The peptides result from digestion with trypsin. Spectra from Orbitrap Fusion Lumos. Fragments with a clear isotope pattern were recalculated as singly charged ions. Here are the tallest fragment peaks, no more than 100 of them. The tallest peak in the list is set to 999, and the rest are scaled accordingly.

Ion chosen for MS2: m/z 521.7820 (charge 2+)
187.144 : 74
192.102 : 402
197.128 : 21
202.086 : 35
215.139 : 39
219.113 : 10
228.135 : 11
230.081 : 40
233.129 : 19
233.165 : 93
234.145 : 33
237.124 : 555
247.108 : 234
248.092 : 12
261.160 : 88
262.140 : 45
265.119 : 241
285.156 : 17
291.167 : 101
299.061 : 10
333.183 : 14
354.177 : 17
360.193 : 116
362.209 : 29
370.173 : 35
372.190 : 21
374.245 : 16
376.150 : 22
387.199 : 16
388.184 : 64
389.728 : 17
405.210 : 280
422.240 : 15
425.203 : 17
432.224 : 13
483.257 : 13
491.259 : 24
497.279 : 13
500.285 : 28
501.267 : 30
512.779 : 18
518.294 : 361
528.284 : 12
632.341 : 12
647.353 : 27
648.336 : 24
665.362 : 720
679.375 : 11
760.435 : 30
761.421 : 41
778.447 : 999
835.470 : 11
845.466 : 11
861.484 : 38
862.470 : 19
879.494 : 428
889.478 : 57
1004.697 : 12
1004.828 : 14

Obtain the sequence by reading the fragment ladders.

Given a precursor m/z of 521.7820 and a charge of 2+, the neutral mass equals 1041.549 Da.

From the C-terminus, the y series, with water plus one proton (19.018) as its origin:
y2 234.145: +215.127 = possibly K + S (order not shown)
y3 291.167: +57.022 = G
y4 405.210: +114.043 = N
y5 518.294: +113.084 = L/I
y6 665.362: +147.068 = F
y7 778.447: +113.085 = L/I
y8 879.494: +101.047 = T
From the end of the y ladder to the whole peptide (MH+): 163.06 = Y

Putting the steps together: YTLFLNG(215.127 Da). This is not a full sequence. L stands for leucine or isoleucine, which have the same mass.

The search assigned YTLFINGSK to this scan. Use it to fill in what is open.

- SK: calculated 215.127, observed 215.127
Its calculated mass is 1041.549 Da, and the precursor gives 1041.549.

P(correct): 99%
Matched peaks: 234.145 = y2; 291.167 = y3; 405.210 = y4; 518.294 = y5; 665.362 = y6; 333.183 = y6^2; 778.447 = y7; 389.728 = y7^2; 879.494 = y8; 265.119 = b2; 387.199 = y4-H2O; 388.184 = y4-NH3; 500.285 = y5-H2O; 501.267 = y5-NH3; 647.353 = y6-H2O; 648.336 = y6-NH3; 760.435 = y7-H2O; 761.421 = y7-NH3; 861.484 = y8-H2O; 862.470 = y8-NH3; 247.108 = b2-H2O; 360.193 = b3-H2O; 237.124 = a2; 512.779 = prec-H2O^2; 187.144 = internal-TL-CO; 197.128 = internal-TL-H2O; 215.139 = internal-TL; 228.135 = internal-IN; 233.165 = internal-LF-CO; 261.160 = internal-LF; 285.156 = internal-ING; 362.209 = internal-TLF; 372.190 = internal-INGS; 374.245 = internal-LFI; 432.224 = internal-FING